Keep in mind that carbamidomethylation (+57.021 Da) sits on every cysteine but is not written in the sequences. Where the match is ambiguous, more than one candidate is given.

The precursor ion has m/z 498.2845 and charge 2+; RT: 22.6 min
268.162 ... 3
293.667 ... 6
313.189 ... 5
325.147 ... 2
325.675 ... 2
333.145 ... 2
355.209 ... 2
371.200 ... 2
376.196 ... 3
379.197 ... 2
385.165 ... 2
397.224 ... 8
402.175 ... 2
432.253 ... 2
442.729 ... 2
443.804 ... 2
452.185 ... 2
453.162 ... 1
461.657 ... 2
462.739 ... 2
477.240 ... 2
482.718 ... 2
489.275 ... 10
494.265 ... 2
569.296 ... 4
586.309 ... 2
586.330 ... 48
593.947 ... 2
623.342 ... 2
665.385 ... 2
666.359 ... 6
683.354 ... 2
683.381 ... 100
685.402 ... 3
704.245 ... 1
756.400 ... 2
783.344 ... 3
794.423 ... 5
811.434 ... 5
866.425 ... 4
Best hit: LAQPPGSLGR [0.99]
Error: -1.5 ppm
Protein match: Uncharacterized protein (CCNA_02774, A0A0H3C9Y6)
Protein positions: 9-18
Protein's organism: Caulobacter vibrioides
Observed mass: 994.554 Da
Peaks accounted for: 683.381 -> y7+, 586.330 -> y6+, 489.275 -> y5+, 397.224 -> y8-H2O++, 293.667 -> y6++, 666.359 -> y7-NH3+, 811.434 -> y8+, 313.189 -> b3+, 569.296 -> y6-NH3+, 432.253 -> y4+

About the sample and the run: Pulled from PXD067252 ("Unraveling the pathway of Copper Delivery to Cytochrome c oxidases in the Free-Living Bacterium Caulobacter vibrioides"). The sample analysed here came from Caulobacter vibrioides NA1000. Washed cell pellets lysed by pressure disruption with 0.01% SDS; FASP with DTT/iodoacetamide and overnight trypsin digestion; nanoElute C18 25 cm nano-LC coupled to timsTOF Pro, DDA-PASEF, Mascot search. Recorded for this sample: strain: NA1000; material: whole cells. Proteolysis was carried out with trypsin. Spectra were acquired on timsTOF Pro.